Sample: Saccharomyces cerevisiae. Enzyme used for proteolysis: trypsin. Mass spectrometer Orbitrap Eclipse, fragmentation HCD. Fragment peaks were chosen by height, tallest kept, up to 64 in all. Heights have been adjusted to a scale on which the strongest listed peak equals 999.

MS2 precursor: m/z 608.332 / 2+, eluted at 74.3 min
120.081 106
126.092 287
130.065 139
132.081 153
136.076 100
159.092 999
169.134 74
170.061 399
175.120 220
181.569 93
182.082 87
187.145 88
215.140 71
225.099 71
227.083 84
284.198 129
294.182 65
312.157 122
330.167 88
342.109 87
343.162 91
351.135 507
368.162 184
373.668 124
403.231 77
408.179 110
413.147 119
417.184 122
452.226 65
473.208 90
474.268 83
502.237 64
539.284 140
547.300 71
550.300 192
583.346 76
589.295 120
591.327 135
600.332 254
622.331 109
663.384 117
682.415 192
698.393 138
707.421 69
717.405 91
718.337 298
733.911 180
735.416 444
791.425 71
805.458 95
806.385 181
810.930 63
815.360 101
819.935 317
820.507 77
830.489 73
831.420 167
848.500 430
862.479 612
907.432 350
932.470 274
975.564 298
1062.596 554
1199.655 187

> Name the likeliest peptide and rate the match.
1. GK(ac)HSIGLIWY, confident, 99%

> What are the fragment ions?
159.092  imm W
735.416  b7
848.500  b8
126.092  imm K(ac)-NH3
368.162  y2
284.198  internal IGL
622.331  b6
136.076  imm Y
717.405  b7-H2O
182.082  y1
820.507  a8
830.489  b8-H2O
547.300  b5-H2O
707.421  a7
452.226  b4

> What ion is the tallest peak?
m/z 159.092 is labelled imm W, which refers to the immonium ion of tryptophan.